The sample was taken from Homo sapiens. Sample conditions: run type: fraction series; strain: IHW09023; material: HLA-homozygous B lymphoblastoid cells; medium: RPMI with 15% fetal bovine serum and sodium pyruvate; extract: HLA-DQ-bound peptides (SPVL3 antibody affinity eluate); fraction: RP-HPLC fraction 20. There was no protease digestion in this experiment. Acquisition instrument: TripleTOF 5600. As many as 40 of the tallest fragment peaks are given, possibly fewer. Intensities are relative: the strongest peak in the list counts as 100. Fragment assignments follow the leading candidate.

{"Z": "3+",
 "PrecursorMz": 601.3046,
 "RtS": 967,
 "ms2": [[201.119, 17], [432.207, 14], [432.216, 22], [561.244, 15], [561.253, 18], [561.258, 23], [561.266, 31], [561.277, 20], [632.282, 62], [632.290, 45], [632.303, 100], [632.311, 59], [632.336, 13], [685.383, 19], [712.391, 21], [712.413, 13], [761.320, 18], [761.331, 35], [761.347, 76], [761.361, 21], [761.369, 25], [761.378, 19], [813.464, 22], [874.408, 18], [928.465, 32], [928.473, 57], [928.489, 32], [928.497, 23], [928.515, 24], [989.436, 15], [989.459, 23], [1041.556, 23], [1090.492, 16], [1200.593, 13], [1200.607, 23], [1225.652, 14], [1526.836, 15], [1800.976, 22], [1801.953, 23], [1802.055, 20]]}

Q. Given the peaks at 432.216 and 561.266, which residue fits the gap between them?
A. The gap amounts to 129.050; the matching residue is glutamate (E) at residue mass 129.043.

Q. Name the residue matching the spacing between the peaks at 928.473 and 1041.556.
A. Observed 113.083, residue mass 113.084, matched to leucine or isoleucine (L/I).

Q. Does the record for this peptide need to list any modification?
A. Modifications to report: none.

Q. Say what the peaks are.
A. 432.216 (y3 +REQ) | 561.266 (y4 +E) | 632.303 (y5 +A) | 761.347 (y6 +E) | 989.459 (y8 +DL) | 1090.492 (y9 +T) | 712.391 (b6) | 928.473 (b8 +TD) | 1041.556 (b9 +L)

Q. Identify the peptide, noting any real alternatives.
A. DLQKQVTDLEAEREQ
Est. probability: 0.99

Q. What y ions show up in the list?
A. y3, y4, y5, y6, y8 and y9.

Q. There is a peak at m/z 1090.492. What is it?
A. The identity of the m/z 1090.492 peak is y9: the last 9 residues (TDLEAEREQ), charge 1+.

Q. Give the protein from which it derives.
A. TNFAIP3-interacting protein 1 (TNIP1, Q15025), residues 344 to 358.